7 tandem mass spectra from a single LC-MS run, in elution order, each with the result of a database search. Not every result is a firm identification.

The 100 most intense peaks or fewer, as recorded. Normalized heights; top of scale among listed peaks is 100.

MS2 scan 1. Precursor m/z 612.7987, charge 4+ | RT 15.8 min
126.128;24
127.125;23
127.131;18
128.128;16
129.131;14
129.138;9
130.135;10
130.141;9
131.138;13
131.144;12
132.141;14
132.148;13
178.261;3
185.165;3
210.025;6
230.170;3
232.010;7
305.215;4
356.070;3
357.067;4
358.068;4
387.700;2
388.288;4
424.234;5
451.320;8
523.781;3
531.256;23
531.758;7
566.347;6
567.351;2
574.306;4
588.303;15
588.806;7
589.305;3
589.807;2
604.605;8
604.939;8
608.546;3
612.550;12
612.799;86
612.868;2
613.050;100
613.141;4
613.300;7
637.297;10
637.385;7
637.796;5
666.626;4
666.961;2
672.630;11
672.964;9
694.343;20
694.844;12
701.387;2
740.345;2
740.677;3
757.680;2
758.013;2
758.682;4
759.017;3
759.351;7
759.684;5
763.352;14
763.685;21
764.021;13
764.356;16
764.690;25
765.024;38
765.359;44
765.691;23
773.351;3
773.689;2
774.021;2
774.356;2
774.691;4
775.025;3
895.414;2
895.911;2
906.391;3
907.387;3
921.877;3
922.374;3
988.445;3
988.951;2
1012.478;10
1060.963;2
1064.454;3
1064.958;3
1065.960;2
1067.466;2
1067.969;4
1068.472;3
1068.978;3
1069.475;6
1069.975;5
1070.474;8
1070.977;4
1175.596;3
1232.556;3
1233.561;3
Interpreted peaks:
  126.13 tag reporter
  127.13 tag reporter
  127.13 tag reporter
  128.13 tag reporter
  129.13 tag reporter
  129.14 tag reporter
  130.14 tag reporter
  130.14 tag reporter
  131.14 tag reporter
  131.14 tag reporter
  132.14 tag reporter
  132.15 tag reporter
  305.22 cleaved tag
  387.70 y4++
  424.23 b4++
  451.32 y1
  523.78 b6++
  531.26 y7++
  531.76 y7++ isotope
  566.35 y2
  567.35 y2 isotope
  588.30 b7++
  588.81 b7++ isotope
  589.31 b7++ 2nd isotope
  589.81 b7++ 3rd isotope
  608.55 precursor-NH3++++
  612.80 precursor++++
  613.05 precursor++++ isotope
  613.30 precursor++++ 2nd isotope
  637.30 y9++
  637.39 y3
  637.80 y9++ isotope
  694.34 b9++
  694.84 b9++ isotope
  701.39 b3-NH3
  1175.60 b7
Putative peptide: [+304.2071]-QREEQAEPDGTEDADK[+304.2071] plus a sodium ion in place of a proton (+21.982 Da), site not determined
Confidence: probable
From protein: Myosin-6 (Myh6, Q02566); Residues: 369-384

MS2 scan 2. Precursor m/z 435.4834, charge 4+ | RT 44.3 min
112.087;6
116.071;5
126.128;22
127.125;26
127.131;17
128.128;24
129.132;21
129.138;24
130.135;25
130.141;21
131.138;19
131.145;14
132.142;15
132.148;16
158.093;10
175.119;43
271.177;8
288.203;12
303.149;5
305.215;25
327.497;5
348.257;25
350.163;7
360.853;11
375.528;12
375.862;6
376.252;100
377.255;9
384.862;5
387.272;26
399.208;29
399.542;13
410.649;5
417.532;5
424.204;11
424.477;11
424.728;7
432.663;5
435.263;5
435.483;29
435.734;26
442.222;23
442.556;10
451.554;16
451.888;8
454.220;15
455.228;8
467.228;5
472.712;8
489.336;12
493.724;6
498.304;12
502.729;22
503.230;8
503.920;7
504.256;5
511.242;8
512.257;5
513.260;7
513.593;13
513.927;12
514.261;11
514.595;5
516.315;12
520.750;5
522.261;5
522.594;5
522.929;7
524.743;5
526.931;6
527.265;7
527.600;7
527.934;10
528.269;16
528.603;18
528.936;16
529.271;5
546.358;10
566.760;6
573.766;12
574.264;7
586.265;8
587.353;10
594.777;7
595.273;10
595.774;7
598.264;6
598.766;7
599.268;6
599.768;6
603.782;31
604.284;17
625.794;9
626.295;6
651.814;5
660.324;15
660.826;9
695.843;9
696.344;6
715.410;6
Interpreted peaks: no ion series assigned
Putative peptide: no confident match

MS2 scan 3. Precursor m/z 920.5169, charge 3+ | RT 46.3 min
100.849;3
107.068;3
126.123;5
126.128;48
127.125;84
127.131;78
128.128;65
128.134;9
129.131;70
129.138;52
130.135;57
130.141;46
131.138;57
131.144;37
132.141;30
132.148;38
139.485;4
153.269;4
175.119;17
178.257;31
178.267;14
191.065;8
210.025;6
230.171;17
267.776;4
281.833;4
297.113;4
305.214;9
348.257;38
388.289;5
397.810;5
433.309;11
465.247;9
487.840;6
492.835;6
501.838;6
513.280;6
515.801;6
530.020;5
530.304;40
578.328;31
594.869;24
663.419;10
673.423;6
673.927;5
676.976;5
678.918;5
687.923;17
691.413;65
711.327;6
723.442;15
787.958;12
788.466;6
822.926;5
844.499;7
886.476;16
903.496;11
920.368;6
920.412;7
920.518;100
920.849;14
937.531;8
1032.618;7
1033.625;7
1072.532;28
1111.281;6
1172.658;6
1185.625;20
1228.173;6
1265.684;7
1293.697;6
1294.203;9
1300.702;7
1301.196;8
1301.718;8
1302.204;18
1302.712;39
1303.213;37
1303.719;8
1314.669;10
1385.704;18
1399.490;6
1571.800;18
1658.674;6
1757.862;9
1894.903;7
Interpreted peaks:
  126.12 tag reporter
  126.13 tag reporter
  127.13 tag reporter
  127.13 tag reporter
  128.13 tag reporter
  128.13 tag reporter
  129.13 tag reporter
  129.14 tag reporter
  130.14 tag reporter
  130.14 tag reporter
  131.14 tag reporter
  131.14 tag reporter
  132.14 tag reporter
  132.15 tag reporter
  175.12 y1
  305.21 cleaved tag
  433.31 b1
  492.84 b3-H2O++
  501.84 b3++
  513.28 y4-NH3
  530.30 y4
  594.87 b5++
  678.92 b7-H2O++
  687.92 b7++
  723.44 b8++
  787.96 b9++
  788.47 b9++ isotope
  844.50 b10++
  886.48 y7
  920.52 precursor+++
  920.85 precursor+++ isotope
  937.53 b12++
  1072.53 y9
  1172.66 b16++
  1185.63 y10
  1314.67 y11
  1385.70 y12
  1571.80 y14
  1757.86 y16
  1894.90 y17
Putative peptide: [+304.2071]-KK[+304.2071]HADSVAELGEQIDNLQR
Confidence: secure
Mods: a TMTpro tag on the N-terminus and a TMTpro tag on K2; Theoretical neutral mass: 2758.5223 Da; Error: +2.4 ppm

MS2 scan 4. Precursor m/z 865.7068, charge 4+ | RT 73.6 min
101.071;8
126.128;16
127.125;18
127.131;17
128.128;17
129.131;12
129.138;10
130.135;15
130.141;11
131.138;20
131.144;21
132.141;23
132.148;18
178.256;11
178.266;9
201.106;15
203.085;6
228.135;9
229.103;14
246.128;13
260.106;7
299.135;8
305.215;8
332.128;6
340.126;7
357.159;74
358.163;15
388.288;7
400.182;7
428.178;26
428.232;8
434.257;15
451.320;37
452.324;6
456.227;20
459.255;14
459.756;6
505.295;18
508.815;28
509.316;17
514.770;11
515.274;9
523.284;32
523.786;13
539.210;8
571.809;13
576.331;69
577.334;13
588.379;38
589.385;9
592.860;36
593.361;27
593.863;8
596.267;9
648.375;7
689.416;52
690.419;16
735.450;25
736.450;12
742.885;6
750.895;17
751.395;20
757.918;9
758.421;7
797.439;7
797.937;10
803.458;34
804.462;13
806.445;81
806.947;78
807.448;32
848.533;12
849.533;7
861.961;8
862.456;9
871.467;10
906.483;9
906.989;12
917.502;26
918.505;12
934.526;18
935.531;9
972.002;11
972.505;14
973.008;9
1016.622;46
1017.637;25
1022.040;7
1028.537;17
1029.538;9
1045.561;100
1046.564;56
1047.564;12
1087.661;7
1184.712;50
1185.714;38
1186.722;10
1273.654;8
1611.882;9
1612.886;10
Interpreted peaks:
  101.07 immonium Q
  126.13 tag reporter
  127.13 tag reporter
  127.13 tag reporter
  128.13 tag reporter
  129.13 tag reporter
  129.14 tag reporter
  130.14 tag reporter
  130.14 tag reporter
  131.14 tag reporter
  131.14 tag reporter
  132.14 tag reporter
  132.15 tag reporter
  201.11 int. PM-CO
  228.14 int. LN
  229.10 int. PM
  260.11 int. MQ
  299.14 int. PSN
  305.22 cleaved tag
  357.16 int. QPM
  358.16 int. QPM isotope
  428.18 int. EPSN
  434.26 b1
  451.32 y1
  452.32 y1 isotope
  456.23 int. PMQV
  505.30 b2
  508.82 y6++
  509.32 y6++ isotope
  576.33 b3
  577.33 b3 isotope
  588.38 y2
  589.39 y2 isotope
  592.86 y8++
  593.36 y8++ isotope
  593.86 y8++ 2nd isotope
  596.27 int. PSNEPA
  648.38 y9-H2O++
  689.42 b4
  690.42 b4 isotope
  735.45 y3
  736.45 y3 isotope
  757.92 y11++
  758.42 y11++ isotope
  797.44 y12-H2O++
  797.94 y12-NH3++
  803.46 b5
  804.46 b5 isotope
  806.45 y12++
  806.95 y12++ isotope
  807.45 y12++ 2nd isotope
  848.53 y4
  849.53 y4 isotope
  861.96 y13-H2O++
  862.46 y13-H2O++ isotope
  906.48 y14++
  906.99 y14++ isotope
  917.50 b6
  918.51 b6 isotope
  1016.62 y6
  1028.54 b7-NH3
  1029.54 b7-NH3 isotope
  1045.56 b7
  1046.56 b7 isotope
  1047.56 b7 2nd isotope
  1087.66 y7
  1184.71 y8
  1185.71 y8 isotope
  1186.72 y8 2nd isotope
  1273.65 b9
  1611.88 y12
  1612.89 y12 isotope
Putative peptide: [+304.2071]-EAALNNQPMQVM[+15.9949]AEPSNEPAPALFHK[+304.2071] with an M+1 precursor
Confidence: probable
Other possibilities: [+304.2071]-EAALNNQPM[+15.9949]QVMAEPSNEPAPALFHK[+304.2071] with an M+1 precursor - outside chance
The site of the modification is ambiguous.
Mods: a TMTpro tag on the N-terminus, oxidation on M12 and a TMTpro tag on K26; Theoretical neutral mass: 3457.7619 Da; From protein: Histone-lysine N-methyltransferase Smyd1 (Smyd1, P97443); Residues: 463-488

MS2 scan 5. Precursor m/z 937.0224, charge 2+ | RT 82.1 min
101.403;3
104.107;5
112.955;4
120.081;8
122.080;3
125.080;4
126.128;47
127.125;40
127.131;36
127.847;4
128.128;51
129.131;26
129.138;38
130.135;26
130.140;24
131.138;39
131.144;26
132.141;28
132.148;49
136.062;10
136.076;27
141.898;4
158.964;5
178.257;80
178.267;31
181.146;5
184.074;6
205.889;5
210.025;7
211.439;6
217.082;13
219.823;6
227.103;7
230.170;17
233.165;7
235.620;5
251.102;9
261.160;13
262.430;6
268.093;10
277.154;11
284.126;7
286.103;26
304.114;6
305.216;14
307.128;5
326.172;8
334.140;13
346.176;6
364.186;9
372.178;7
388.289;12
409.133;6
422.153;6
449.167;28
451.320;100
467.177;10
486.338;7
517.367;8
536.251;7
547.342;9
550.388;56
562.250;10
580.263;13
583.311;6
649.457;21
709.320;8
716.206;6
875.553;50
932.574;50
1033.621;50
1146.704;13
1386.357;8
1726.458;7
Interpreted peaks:
  120.08 immonium F
  126.13 tag reporter
  127.13 tag reporter
  127.13 tag reporter
  128.13 tag reporter
  129.13 tag reporter
  129.14 tag reporter
  130.14 tag reporter
  130.14 tag reporter
  131.14 tag reporter
  131.14 tag reporter
  132.14 tag reporter
  132.15 tag reporter
  136.08 immonium Y
  217.08 b2
  227.10 int. PE
  233.17 int. LF-CO
  251.10 int. SY
  261.16 int. LF
  277.15 int. YL
  284.13 int. GPE
  286.10 b3-H2O
  304.11 b3
  305.22 cleaved tag
  326.17 int. PEV
  346.18 int. SYL-H2O
  364.19 int. SYL
  449.17 b4-H2O
  451.32 y1
  467.18 b4
  550.39 y2
  562.25 b5-H2O
  580.26 b5
  649.46 y3
  709.32 b6-H2O
  875.55 y5
  932.57 y6
  1033.62 y7
  1146.70 y8
Putative peptide: DTSYLFITGPEVVK[+304.2071]
Confidence: secure
Mods: a TMTpro tag on K14; Theoretical neutral mass: 1872.0205 Da; Error: +5.2 ppm; From protein: Propionyl-CoA carboxylase beta chain, mitochondrial (Pccb, Q99MN9); Residues: 221-234

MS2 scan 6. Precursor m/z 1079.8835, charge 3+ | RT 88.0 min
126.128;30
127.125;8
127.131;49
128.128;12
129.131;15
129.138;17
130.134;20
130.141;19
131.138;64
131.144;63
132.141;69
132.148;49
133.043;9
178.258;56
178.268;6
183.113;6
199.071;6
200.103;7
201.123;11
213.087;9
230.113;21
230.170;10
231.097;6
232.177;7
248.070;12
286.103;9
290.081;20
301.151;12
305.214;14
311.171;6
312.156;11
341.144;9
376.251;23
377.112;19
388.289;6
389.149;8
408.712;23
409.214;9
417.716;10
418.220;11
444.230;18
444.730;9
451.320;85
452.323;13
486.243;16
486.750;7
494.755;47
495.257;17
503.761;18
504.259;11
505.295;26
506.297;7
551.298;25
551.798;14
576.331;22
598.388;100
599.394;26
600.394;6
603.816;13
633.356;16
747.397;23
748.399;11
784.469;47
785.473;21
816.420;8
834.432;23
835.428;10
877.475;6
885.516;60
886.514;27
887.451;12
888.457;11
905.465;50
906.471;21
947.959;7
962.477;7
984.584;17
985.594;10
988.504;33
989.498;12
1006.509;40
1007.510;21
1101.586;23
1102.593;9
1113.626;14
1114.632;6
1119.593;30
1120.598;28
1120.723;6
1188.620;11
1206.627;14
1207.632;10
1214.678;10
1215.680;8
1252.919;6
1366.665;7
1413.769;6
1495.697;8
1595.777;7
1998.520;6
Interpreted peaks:
  126.13 tag reporter
  127.13 tag reporter
  127.13 tag reporter
  128.13 tag reporter
  129.13 tag reporter
  129.14 tag reporter
  130.13 tag reporter
  130.14 tag reporter
  131.14 tag reporter
  131.14 tag reporter
  132.14 tag reporter
  132.15 tag reporter
  133.04 immonium C(cam)
  183.11 int. LS-H2O
  200.10 int. QA
  201.12 int. LS
  213.09 int. TE-H2O
  230.11 int. TQ
  231.10 int. TE
  248.07 int. SC[+57.0215]
  290.08 int. C[+57.0215]E
  301.15 int. TQA
  305.21 cleaved tag
  376.25 b1
  377.11 int. SC[+57.0215]E
  389.15 int. C[+57.0215]EV
  451.32 y1
  452.32 y1 isotope
  505.30 b2
  506.30 b2 isotope
  576.33 b3
  598.39 y2
  599.39 y2 isotope
  600.39 y2 2nd isotope
  633.36 b4
  747.40 b5
  748.40 b5 isotope
  784.47 y3
  785.47 y3 isotope
  816.42 b6-H2O
  834.43 b6
  835.43 b6 isotope
  877.48 a7
  885.52 y4
  886.51 y4 isotope
  887.45 b7-H2O
  888.46 b7-H2O isotope
  905.47 b7
  906.47 b7 isotope
  984.58 y5
  985.59 y5 isotope
  988.50 b8-H2O
  1006.51 b8
  1007.51 b8 isotope
  1101.59 b9-H2O
  1102.59 b9-H2O isotope
  1113.63 y6
  1114.63 y6 isotope
  1119.59 b9
  1120.60 b9 isotope
  1188.62 b10-H2O
  1206.63 b10
  1207.63 b10 isotope
  1214.68 y7
  1215.68 y7 isotope
  1366.67 b11
  1413.77 y9
  1495.70 b12
Putative peptide: [+304.2071]-AEAGNSATLSC[+57.0215]EVTQAQTEVTWFK[+304.2071] with an M+1 precursor
Confidence: probable
Mods: a TMTpro tag on the N-terminus, carbamidomethylation on C11 and a TMTpro tag on K24; Theoretical neutral mass: 3235.6316 Da; From protein: Obscurin (Obscn, A2AAJ9); Residues: 875-898

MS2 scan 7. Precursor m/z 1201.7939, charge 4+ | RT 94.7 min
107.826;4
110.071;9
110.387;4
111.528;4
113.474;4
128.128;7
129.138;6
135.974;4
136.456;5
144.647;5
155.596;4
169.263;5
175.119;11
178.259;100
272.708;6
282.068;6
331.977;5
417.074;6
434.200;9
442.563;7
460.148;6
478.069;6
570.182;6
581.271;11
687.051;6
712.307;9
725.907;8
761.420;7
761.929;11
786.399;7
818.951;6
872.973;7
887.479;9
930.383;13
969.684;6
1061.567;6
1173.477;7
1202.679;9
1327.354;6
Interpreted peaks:
  110.07 immonium H
  128.13 tag reporter
  129.14 tag reporter
  175.12 y1
  434.20 y4
  581.27 y5
  712.31 y6
  725.91 b10++
  761.42 b11++
  761.93 b11++ isotope
  930.38 y8
  1173.48 y10
Putative peptide: [+304.2071]-AREGVMEFLLANHPLDC[+57.0215]PIC[+57.0215]DQGGEC[+57.0215]DLQDQSMMFGSDR with an M+1 precursor
Confidence: uncertain
Other possibilities: [+304.2071]-AREGVMEFLLAN[+0.9840]HPLDC[+57.0215]PIC[+57.0215]DQGGEC[+57.0215]DLQDQSMMFGSDR - outside chance
The extra dalton could be deamidation or an isotope peak.

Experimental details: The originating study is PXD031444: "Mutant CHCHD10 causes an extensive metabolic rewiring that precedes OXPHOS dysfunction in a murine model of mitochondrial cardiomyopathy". Sampled organism(s): Mus musculus. Sample conditions: material: heart. enzyme=trypsin. Peptides were fragmented with HCD and the spectra were recorded on Orbitrap Fusion Lumos.